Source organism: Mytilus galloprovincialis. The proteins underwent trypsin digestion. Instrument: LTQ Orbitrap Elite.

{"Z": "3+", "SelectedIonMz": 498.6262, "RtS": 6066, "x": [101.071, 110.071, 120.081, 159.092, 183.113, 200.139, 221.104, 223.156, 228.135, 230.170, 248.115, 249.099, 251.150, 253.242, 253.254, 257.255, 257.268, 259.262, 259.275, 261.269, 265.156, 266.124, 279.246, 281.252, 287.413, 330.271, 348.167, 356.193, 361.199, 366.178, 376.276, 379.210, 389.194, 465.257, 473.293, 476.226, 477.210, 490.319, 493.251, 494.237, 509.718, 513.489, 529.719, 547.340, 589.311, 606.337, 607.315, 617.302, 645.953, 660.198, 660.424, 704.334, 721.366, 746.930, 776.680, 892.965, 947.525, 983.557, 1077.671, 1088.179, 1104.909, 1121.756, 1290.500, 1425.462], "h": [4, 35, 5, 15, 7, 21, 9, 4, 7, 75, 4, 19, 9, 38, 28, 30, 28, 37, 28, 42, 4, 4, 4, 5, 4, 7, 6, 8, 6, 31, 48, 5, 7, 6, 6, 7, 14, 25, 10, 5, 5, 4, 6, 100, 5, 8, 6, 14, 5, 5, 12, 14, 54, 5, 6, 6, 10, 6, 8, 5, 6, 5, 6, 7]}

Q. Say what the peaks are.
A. 376.276 y1; 490.319 y2; 547.340 y3; 660.424 y4; 228.135 b2; 356.193 b3; 493.251 b4; 606.337 b5; 721.366 b6; 947.525 b8; 473.293 y2-NH3; 476.226 b4-NH3; 589.311 b5-NH3; 704.334 b6-NH3; 200.139 a2; 465.257 a4; 366.178 internal HLD; 379.210 internal LQH; 494.237 internal QHLD; 101.071 imm(Q); 110.071 imm(H); 230.170 intact tag

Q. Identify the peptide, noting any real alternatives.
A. NLQHLDLLGNK[TMT6plex]
Reliability: high, 99%

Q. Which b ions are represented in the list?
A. b2, b3, b4, b5, b6 and b8.

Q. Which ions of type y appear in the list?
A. y1, y2, y3 and y4.

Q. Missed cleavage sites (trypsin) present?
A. It has none.

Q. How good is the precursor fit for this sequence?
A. From the calculated m/z, 498.6261, an error of +0.2 ppm follows.